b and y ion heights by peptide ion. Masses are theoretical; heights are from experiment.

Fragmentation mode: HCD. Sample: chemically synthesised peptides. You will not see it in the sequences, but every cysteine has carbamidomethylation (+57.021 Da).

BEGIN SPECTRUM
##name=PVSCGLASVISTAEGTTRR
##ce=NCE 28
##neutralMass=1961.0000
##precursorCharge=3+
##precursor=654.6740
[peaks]
175.119	1% = y1
197.128	16% = b2
284.160	4% = b3
295.672	2% = y5^2
444.191	2% = b4
614.297	1% = b6
639.344	4% = y12^2
674.863	9% = y13^2
731.405	4% = y14^2
759.915	15% = y15^2
772.366	1% = b8
839.931	14% = y16^2
883.447	100% = y17^2
932.981	13% = y18^2
END SPECTRUM

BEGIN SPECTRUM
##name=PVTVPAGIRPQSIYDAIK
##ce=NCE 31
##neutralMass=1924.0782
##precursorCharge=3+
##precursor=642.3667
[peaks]
147.113	35% = y1
197.128	60% = b2
260.197	16% = y2
298.176	64% = b3
331.234	19% = y3
397.245	11% = b4
446.261	6% = y4
609.324	4% = y5
680.883	2% = y12^2
716.401	5% = y13^2
722.408	1% = y6
740.420	1% = b14^2
764.928	100% = y14^2
814.462	9% = y15^2
864.986	34% = y16^2
914.520	7% = y17^2
1034.552	3% = y9
1528.848	3% = y14
END SPECTRUM

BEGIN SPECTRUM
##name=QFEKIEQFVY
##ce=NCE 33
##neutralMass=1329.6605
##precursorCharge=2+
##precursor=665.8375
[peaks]
182.081	100% = y1
276.134	27% = b2
281.150	59% = y2
388.203	5% = b6^2
405.177	31% = b3
452.232	16% = b7^2
525.766	10% = b8^2
533.272	10% = b4
646.356	37% = b5
775.398	50% = b6
903.457	46% = b7
926.498	5% = y7
1050.526	33% = b8
1055.541	6% = y8
END SPECTRUM

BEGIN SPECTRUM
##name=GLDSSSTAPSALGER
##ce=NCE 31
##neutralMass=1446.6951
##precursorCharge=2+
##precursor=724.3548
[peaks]
171.113	13% = b2
175.119	5% = y1
286.140	12% = b3
361.183	9% = y3
365.198	3% = y7^2
373.172	5% = b4
460.204	2% = b5
474.267	4% = y4
545.304	2% = y5
632.336	4% = y6
648.284	1% = b7
719.321	2% = b8
729.389	100% = y7
800.426	32% = y8
901.474	29% = y9
988.506	30% = y10
1075.538	19% = y11
1144.548	1% = b13
1162.570	10% = y12
1277.597	8% = y13
END SPECTRUM

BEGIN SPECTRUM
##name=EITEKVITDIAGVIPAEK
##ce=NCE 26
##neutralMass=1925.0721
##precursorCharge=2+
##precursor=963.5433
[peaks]
147.113	4% = y1
276.155	3% = y2
344.182	1% = b3
444.245	100% = y4
473.224	7% = b4
557.329	25% = y5
601.319	10% = b5
635.848	3% = b12^2
656.398	1% = y6
685.382	5% = b13^2
700.388	30% = b6
713.419	18% = y7
727.435	8% = y14^2
784.456	13% = y8
791.956	3% = y15^2
813.472	19% = b7
842.480	13% = y16^2
897.540	15% = y9
899.022	4% = y17^2
914.519	5% = b8
1012.567	12% = y10
1029.546	8% = b9
1113.615	22% = y11
1142.630	8% = b10
1213.667	9% = b11
1226.699	29% = y12
1270.689	3% = b12
1325.767	16% = y13
1369.757	14% = b13
1453.862	4% = y14
1482.841	22% = b14
END SPECTRUM

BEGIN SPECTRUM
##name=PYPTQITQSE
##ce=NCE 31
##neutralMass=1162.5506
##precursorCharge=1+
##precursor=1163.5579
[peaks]
261.123	65% = b2
464.199	22% = y4
587.282	81% = b5
700.366	68% = b6
801.414	15% = b7
903.442	100% = y8
END SPECTRUM

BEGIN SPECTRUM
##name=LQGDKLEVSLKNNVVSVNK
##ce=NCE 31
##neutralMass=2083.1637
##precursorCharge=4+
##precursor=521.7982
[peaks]
147.113	43% = y1
242.150	47% = b2
261.156	61% = y2
299.171	4% = b3
360.224	14% = y3
434.258	4% = y12^3
447.256	78% = y4
480.600	2% = b13^3
501.291	22% = y9^2
542.293	6% = b5
546.325	92% = y5
557.665	12% = y15^3
557.833	12% = y10^2
596.007	4% = y16^3
601.349	35% = y11^2
615.014	100% = y17^3
645.393	14% = y6
646.693	18% = b18^3
650.883	24% = y12^2
657.701	27% = y18^3
663.375	6% = b12^2
715.404	24% = y13^2
720.396	22% = b13^2
759.436	12% = y7
769.930	4% = b14^2
771.946	16% = y14^2
784.420	10% = b7
873.479	22% = y8
970.520	8% = b9
1001.574	4% = y9
END SPECTRUM

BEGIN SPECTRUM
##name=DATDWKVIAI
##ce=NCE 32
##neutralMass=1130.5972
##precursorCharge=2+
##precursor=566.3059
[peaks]
132.102	95% = y1
187.071	59% = b2
203.139	100% = y2
288.119	10% = b3
316.223	6% = y3
403.146	28% = b4
543.386	13% = y5
589.225	31% = b5
717.320	14% = b6
729.466	18% = y6
816.389	79% = b7
844.493	8% = y7
929.473	31% = b8
945.540	6% = y8
1000.510	16% = b9
END SPECTRUM

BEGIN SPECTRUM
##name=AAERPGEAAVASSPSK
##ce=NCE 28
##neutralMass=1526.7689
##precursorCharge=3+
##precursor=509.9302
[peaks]
143.081	11% = b2
147.113	2% = y1
234.145	2% = y2
272.124	1% = b3
288.653	2% = y6^2
331.198	23% = y3
338.187	11% = y7^2
356.175	11% = b7^2
373.706	1% = y8^2
391.693	39% = b8^2
418.230	12% = y4
427.212	48% = b9^2
428.225	7% = b4
476.746	12% = b10^2
505.262	44% = y5
512.265	4% = b11^2
550.783	1% = y12^2
576.299	100% = y6
582.299	2% = b6
628.833	4% = y13^2
675.367	40% = y7
693.355	30% = y14^2
711.342	19% = b7
728.873	12% = y15^2
746.404	10% = y8
782.379	29% = b8
817.441	2% = y9
853.416	60% = b9
952.485	6% = b10
END SPECTRUM

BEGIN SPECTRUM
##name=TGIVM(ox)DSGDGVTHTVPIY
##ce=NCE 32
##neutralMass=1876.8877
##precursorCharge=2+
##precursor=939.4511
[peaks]
159.076	10% = b2
182.081	7% = y1
272.160	90% = b3
295.165	19% = y2
371.229	19% = b4
392.218	100% = y3
491.286	6% = y4
518.264	8% = b5
633.291	7% = b6
643.788	3% = b13^2
694.312	10% = b14^2
729.393	6% = y6
743.846	5% = b15^2
830.441	3% = y7
892.372	3% = b9
986.531	4% = y9
1048.462	5% = b11
1149.509	3% = b12
1158.579	5% = y11
1245.611	8% = y12
1360.638	9% = y13
1387.616	10% = b14
1486.684	13% = b15
1507.673	6% = y14
1606.742	3% = y15
END SPECTRUM

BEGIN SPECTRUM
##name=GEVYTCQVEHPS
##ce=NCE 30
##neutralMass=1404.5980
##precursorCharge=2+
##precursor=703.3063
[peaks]
187.071	89% = b2
203.103	40% = y2
286.140	86% = b3
340.162	38% = y3
428.685	11% = y7^2
449.203	7% = b4
469.204	24% = y4
479.208	15% = y8^2
550.251	7% = b5
560.740	18% = y9^2
568.273	24% = y5
610.274	4% = y10^2
696.331	20% = y6
710.281	2% = b6
838.340	4% = b7
856.362	58% = y7
957.409	100% = y8
1120.473	60% = y9
1203.510	2% = b10
1219.541	9% = y10
END SPECTRUM

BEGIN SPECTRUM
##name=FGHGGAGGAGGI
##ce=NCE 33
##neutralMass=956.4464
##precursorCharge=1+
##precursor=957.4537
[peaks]
132.102	2% = y1
189.123	4% = y2
246.145	9% = y3
317.182	7% = y4
342.156	87% = b3
374.203	8% = y5
399.178	48% = b4
431.225	16% = y6
456.199	59% = b5
502.262	9% = y7
527.236	100% = b6
559.283	14% = y8
584.258	44% = b7
616.305	40% = y9
641.279	59% = b8
712.316	74% = b9
753.364	96% = y10
769.338	33% = b10
810.385	18% = y11
826.359	31% = b11
END SPECTRUM

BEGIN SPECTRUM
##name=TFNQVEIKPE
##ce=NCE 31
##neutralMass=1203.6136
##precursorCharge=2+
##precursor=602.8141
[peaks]
245.113	100% = y2
249.123	48% = b2
363.166	13% = b3
373.208	64% = y3
421.735	2% = y7^2
478.756	6% = y8^2
486.292	21% = y4
491.225	21% = b4
552.290	2% = y9^2
590.293	11% = b5
615.335	47% = y5
714.403	43% = y6
719.336	6% = b6
832.420	3% = b7
842.462	11% = y7
956.505	31% = y8
1103.573	2% = y9
END SPECTRUM